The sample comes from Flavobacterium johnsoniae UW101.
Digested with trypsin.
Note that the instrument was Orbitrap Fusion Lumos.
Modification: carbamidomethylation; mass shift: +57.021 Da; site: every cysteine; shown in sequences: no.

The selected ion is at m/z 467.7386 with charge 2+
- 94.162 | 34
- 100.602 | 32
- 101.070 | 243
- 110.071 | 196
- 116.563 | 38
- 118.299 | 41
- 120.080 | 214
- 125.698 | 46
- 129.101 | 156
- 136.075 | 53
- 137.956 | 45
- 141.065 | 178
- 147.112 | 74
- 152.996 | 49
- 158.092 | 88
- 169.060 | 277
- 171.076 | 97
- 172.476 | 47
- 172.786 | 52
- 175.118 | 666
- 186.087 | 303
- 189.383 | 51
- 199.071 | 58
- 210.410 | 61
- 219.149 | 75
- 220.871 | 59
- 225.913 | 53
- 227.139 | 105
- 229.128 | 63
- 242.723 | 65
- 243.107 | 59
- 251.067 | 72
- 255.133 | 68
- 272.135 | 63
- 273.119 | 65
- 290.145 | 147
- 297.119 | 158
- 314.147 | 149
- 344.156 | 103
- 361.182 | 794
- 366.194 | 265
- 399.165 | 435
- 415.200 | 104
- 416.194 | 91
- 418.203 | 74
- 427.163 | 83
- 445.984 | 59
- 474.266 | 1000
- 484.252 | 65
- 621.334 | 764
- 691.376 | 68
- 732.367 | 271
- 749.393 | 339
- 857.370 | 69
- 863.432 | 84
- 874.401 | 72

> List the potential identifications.
ANQFLADR, 0.99

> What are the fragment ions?
y1 at 175.118, y2 at 290.145, y3 at 361.182, y4 at 474.266, y5 at 621.334, y6 at 749.393, y7 at 863.432, b2 at 186.087, b3 at 314.147, y2-H2O at 272.135, y2-NH3 at 273.119, y3-NH3 at 344.156, y6-NH3 at 732.367, y6-H2O^2+ at 366.194, b2-NH3 at 169.060, b3-NH3 at 297.119, a2 at 158.092, internal NQ at 243.107, immonium Q at 101.070, immonium F at 120.080